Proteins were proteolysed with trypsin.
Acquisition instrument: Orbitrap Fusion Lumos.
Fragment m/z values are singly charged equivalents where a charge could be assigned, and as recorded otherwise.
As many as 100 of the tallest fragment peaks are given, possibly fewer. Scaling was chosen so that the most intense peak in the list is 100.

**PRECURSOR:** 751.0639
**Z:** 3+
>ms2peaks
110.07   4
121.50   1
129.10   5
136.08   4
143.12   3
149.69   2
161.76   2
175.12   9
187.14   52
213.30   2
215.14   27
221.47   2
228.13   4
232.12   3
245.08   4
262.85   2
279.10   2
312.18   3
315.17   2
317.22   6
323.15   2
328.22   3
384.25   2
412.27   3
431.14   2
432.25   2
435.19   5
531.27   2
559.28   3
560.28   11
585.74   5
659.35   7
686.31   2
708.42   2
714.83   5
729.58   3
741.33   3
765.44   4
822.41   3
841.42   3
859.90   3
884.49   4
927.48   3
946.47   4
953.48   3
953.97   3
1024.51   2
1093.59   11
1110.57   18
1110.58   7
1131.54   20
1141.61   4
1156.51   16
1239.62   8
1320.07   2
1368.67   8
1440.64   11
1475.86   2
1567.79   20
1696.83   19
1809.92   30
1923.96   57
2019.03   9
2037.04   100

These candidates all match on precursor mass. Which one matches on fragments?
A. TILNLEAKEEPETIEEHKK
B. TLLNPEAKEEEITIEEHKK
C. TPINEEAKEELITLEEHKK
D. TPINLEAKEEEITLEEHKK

A

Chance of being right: 0.99
Identified fragments:
412.27  y3
884.49  y7
1110.58  y9
1239.62  y10
1368.67  y11
1567.79  y13
1696.83  y14
1809.92  y15
1923.96  y16
2037.04  y17
215.14  b2
328.22  b3
1141.61  b10
129.10  y1-H2O
953.48  y16-H2O 2+
953.97  y16-NH3 2+
2019.03  y17-H2O
187.14  a2
228.13  int. LN
110.07  imm. H